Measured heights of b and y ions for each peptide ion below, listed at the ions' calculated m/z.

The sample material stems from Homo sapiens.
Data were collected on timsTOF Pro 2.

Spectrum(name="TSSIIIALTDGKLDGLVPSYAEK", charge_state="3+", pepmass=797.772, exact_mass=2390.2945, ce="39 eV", peakList=[(276.1554, 361, "y2"), (389.2031, 144, "b4"), (502.2871, 734, "b5"), (510.2558, 722, "y4"), (597.2878, 891, "y5"), (660.3639, 265, "y12²⁺"), (688.8746, 120, "y13²⁺"), (694.3406, 759, "y6"), (743.4116, 457, "b15²⁺"), (793.4091, 337, "y7"), (796.9119, 614, "y15²⁺"), (799.4924, 313, "b8"), (853.4540, 289, "y16²⁺"), (888.9725, 120, "y17²⁺"), (906.4931, 265, "y8"), (945.5146, 722, "y18²⁺"), (1002.0566, 289, "y19²⁺"), (1023.0619, 999, "b20²⁺"), (1078.5415, 602, "y10"), (1102.1146, 253, "y21²⁺"), (1191.6256, 493, "y11"), (1200.6835, 277, "b12"), (1376.7421, 132, "y13"), (1592.8167, 337, "y15")])

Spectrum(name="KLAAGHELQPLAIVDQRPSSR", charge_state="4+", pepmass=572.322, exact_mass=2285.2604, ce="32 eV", peakList=[(289.6741, 56, "b6²⁺"), (349.1830, 172, "y3"), (354.1954, 414, "b7²⁺"), (365.7014, 325, "y6²⁺"), (410.7374, 260, "b8²⁺"), (423.2148, 358, "y7²⁺"), (441.2820, 130, "b5"), (446.2358, 400, "y4"), (472.7491, 116, "y8²⁺"), (474.7667, 469, "b9²⁺"), (523.2931, 107, "b10²⁺"), (529.2911, 214, "y9²⁺"), (564.8096, 999, "y10²⁺"), (578.3409, 288, "b6"), (602.3369, 112, "y5"), (615.3537, 60, "b12²⁺"), (621.3517, 372, "y11²⁺"), (669.8781, 585, "y12²⁺"), (671.8957, 242, "b13²⁺"), (707.3835, 56, "b7"), (730.3954, 46, "y6"), (733.9073, 102, "y13²⁺"), (790.4493, 339, "y14²⁺"), (820.4676, 172, "b8"), (854.9706, 214, "y15²⁺"), (944.4908, 98, "y8"), (948.5261, 46, "b9"), (1241.6960, 51, "y11")])

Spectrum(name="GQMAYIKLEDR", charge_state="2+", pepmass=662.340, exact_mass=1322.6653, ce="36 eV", peakList=[(290.1459, 258, "y2"), (317.1278, 735, "b3"), (388.1649, 75, "b4"), (419.1885, 339, "y3"), (532.2725, 364, "y4"), (660.3675, 999, "y5"), (773.4516, 251, "y6"), (936.5149, 421, "y7"), (1007.5520, 245, "y8"), (1138.5925, 232, "y9")])

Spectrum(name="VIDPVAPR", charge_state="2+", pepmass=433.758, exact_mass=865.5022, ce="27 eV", peakList=[(272.1717, 205, "y2"), (328.1867, 294, "b3"), (343.2088, 223, "y3"), (442.2773, 986, "y4"), (524.3079, 388, "b5"), (539.3300, 999, "y5"), (654.3569, 348, "y6"), (767.4410, 116, "y7")])

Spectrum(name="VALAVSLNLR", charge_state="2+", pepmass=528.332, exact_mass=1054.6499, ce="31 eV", peakList=[(402.2459, 464, "y3"), (602.3621, 410, "y5"), (701.4304, 856, "y6"), (772.4676, 232, "y7"), (885.5516, 999, "y8"), (956.5887, 214, "y9")])